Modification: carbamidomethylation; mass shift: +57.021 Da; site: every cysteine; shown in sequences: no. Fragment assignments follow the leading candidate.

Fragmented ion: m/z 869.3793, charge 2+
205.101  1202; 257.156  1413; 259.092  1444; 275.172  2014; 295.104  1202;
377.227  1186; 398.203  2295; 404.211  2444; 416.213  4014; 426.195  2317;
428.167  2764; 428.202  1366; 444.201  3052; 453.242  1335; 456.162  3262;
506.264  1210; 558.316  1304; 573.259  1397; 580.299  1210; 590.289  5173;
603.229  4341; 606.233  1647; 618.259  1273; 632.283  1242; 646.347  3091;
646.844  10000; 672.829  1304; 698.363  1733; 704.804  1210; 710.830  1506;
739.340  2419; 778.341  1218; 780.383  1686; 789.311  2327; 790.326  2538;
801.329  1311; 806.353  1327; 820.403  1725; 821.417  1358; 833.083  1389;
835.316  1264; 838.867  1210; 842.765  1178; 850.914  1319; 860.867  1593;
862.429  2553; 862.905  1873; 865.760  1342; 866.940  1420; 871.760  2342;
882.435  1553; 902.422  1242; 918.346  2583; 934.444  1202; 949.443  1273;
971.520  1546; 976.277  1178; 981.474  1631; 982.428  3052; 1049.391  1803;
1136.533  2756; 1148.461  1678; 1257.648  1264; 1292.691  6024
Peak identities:
- y2, 275.172
- y3, 404.211
- y4, 590.289
- y6, 820.403
- y7, 949.443
- b4, 456.162
- b5, 603.229
- b6, 789.311
- b7, 918.346
- b8, 1049.391
- b9, 1148.461
- y4-NH3, 573.259
- a4, 428.167
- p-NH3 2+, 860.867
Likeliest peptide: TCGHFWEMVWEQK
ID confidence: confident, 99%
Molecular formula: C79H108N20O21S2
Monoisotopic mass: 1736.7439 Da
Matched intensity: 26%
Bonds covered: 8 of 12
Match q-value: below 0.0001
Protein: Tyrosine-protein phosphatase non-receptor type 1 (PTPN1, P18031)
Protein's organism: Homo sapiens

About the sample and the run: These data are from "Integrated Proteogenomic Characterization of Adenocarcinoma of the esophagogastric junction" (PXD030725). Derived from Homo sapiens. Experimental condition: material: esophagogastric junction tissue. The digesting enzyme was trypsin. Instrument of acquisition: autoflex.